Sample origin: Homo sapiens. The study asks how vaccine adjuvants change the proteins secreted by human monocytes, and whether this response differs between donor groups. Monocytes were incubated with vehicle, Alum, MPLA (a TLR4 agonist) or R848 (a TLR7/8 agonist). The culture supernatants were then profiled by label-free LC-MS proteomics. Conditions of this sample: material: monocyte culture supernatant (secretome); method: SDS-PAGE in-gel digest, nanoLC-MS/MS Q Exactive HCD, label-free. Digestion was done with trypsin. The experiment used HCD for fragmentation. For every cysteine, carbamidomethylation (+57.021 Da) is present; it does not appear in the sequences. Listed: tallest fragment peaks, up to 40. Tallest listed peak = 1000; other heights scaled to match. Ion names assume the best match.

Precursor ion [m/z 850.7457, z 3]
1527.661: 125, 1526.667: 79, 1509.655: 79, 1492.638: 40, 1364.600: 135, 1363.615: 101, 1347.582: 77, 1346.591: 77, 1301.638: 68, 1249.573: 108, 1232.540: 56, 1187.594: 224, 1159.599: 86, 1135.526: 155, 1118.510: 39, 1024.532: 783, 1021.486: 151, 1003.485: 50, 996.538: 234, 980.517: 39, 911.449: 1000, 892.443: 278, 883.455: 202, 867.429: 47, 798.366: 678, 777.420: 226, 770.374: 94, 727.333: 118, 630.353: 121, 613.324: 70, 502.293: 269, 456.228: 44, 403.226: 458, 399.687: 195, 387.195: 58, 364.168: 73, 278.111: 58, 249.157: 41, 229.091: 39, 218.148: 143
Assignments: 218.15 is y2; 229.09 is int(NN); 278.11 is int(YN); 364.17 is b6++; 387.20 is b3; 399.69 is b7++; 403.23 is y4; 456.23 is b8++; 502.29 is y5; 613.32 is y6-NH3; 630.35 is y6; 727.33 is b6; 770.37 is a7; 777.42 is y7; 798.37 is b7; 883.46 is a8; 892.44 is y8; 911.45 is b8; 996.54 is a9; 1021.49 is y9; 1024.53 is b9; 1118.51 is y10-NH3; 1135.53 is y10; 1159.60 is a10; 1187.59 is b10; 1232.54 is y11-NH3; 1249.57 is y11; 1301.64 is b11; 1346.59 is y12-NH3; 1363.62 is y12; 1509.66 is y13-NH3; 1526.67 is y13; 1527.66 is y13 M+1
Ranked matches:
- [Acetyl]-TSRPENAIIYNNNEDFQVGQAK 0.99
Modifications: acetylation on the N-terminus
Calculated monoisotopic mass: 2549.2146 Da
Precursor error: +0.2 ppm
Backbone bonds with an ion: 15 of 21
From protein: Transketolase (TKT, P29401)
Location: 472-493
Measured neutral mass: 2549.215 Da
Order taken from the database: T1-R3, P4-N6, G19-Q20, A21-K22